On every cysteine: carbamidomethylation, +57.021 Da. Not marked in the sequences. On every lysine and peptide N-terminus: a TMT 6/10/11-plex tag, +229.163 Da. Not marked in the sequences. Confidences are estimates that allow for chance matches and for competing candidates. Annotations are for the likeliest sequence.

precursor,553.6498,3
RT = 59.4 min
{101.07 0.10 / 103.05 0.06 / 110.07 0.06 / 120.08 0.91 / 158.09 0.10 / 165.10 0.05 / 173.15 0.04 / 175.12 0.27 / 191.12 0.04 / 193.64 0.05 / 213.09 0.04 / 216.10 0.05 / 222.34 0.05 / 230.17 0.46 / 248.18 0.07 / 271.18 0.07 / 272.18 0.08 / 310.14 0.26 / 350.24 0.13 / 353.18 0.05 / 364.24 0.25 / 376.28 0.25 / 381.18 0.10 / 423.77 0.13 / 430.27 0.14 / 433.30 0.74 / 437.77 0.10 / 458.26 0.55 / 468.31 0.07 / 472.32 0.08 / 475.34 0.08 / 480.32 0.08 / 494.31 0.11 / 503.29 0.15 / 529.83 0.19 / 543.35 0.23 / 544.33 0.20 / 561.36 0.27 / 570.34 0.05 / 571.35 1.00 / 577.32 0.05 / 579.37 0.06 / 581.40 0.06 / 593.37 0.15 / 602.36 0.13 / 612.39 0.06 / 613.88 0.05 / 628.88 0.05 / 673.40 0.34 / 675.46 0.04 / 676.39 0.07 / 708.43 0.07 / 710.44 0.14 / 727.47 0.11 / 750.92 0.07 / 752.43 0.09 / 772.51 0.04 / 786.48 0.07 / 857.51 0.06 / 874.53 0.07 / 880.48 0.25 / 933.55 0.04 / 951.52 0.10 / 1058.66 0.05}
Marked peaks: 571.35 is b3 | 120.08 is F immonium | 433.30 is y2 | 458.26 is b2 | 230.17 is whole tag | 561.36 is y3 | 310.14 is int. PPD | 880.48 is b6 | 376.28 is y1 | 543.35 is a3 | 544.33 is y3-17 | 430.27 is a2 | 101.07 is Q immonium | 381.18 is int. PPDA | 951.52 is b7 | 708.43 is y4 | 213.09 is int. PD
Proposed sequence: PMLPPDAFQGK
Match probability: 0.99
Other candidates: none in contention
Modified residues: only the fixed ones; Bond coverage: 7 of 10; From protein: 2,4-dienoyl-CoA reductase [(3E)-enoyl-CoA-producing], mitochondrial (Decr1, Q9CQ62); Position in protein: 50-60; Species: Mus musculus; Order taken from the database: P1-M2, P4-D6

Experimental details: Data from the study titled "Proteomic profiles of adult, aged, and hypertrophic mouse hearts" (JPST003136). organism=Mus musculus. The peptides come from proteins digested with trypsin. Precursors were fragmented using HCD; instrument: Q Exactive.